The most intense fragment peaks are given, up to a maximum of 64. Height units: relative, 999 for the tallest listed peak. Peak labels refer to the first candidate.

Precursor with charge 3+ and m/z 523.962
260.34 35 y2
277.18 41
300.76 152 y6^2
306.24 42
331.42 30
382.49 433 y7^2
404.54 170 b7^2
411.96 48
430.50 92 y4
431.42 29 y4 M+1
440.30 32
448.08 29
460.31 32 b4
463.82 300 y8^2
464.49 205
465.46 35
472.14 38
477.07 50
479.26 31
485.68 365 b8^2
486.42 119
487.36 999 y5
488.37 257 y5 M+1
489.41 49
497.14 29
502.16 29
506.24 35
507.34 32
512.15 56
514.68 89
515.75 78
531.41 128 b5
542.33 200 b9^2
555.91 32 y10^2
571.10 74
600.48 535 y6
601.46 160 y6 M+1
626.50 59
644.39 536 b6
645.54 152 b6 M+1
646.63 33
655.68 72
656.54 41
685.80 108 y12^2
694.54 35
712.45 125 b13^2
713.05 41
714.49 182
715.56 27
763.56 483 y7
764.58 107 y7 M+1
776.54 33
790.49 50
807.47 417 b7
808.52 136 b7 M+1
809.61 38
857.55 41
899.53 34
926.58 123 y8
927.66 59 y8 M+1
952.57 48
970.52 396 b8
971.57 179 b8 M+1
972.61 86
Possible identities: {"LSQMALYYIGGIIK": "very strong"}
Mods: none
Molecular formula: C74H120N16O19S
Calculated mass: 1568.8636 Da
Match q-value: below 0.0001

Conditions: The study covers Bathymodiolus thermophilus and Bathymodiolus azoricus. Experimental condition: material: gill tissue. Protein cleavage by trypsin. Expect fragment mass errors of up to 0.5 m/z.